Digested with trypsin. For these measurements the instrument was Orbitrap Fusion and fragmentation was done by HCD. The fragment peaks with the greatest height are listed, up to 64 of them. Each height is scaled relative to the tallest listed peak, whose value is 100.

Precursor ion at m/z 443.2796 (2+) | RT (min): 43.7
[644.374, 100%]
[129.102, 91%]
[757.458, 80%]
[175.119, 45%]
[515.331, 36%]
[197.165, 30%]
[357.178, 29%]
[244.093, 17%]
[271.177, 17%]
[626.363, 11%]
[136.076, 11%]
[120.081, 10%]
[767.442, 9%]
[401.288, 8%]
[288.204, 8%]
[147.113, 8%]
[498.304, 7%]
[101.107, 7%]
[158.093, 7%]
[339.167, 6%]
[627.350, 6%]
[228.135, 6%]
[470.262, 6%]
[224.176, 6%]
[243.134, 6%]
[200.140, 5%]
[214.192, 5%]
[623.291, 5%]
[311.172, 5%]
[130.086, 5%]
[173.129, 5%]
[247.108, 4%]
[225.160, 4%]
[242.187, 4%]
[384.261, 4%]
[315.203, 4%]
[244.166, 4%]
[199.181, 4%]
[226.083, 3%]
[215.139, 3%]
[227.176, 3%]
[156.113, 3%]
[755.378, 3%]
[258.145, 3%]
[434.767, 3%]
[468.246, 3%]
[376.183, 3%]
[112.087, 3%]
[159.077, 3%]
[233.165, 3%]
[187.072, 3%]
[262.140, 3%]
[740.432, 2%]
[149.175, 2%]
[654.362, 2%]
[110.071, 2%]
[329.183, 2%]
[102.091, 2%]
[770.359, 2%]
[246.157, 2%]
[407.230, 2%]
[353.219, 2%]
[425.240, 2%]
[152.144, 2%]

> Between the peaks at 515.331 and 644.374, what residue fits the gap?
The interval measures 129.043 and matches glutamate (E), residue mass 129.043.

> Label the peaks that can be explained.
644.374 [y5], 757.458 [y6], 175.119 [y1], 515.331 [y4], 357.178 [internal IEN], 244.093 [internal EN], 271.177 [y2-NH3], 626.363 [y5-H2O], 401.288 [y3], 288.204 [y2], 498.304 [y4-NH3], 101.107 [a1], 158.093 [y1-NH3], 339.167 [internal IEN-H2O], 627.350 [y5-NH3], 228.135 [internal NI], 470.262 [internal IENI], 224.176 [b2-H2O], 243.134 [internal IE], 200.140 [internal NI-CO], 214.192 [a2], 225.160 [b2-NH3], 242.187 [b2], 384.261 [y3-NH3], 199.181 [internal II-CO], 226.083 [internal EN-H2O], 215.139 [internal IE-CO], 227.176 [internal II], 434.767 [parent-NH3++], 468.246 [b4-NH3], 112.087 [imm(R-NH3)], 740.432 [y6-NH3], 353.219 [b3-H2O]

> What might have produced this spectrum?
KIENIIR - confident

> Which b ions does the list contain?
b2.

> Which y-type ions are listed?
y1, y2, y3, y4, y5 and y6.

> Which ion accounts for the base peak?
The peak at m/z 644.374 is y5: the last 5 residues (ENIIR), charge 1+.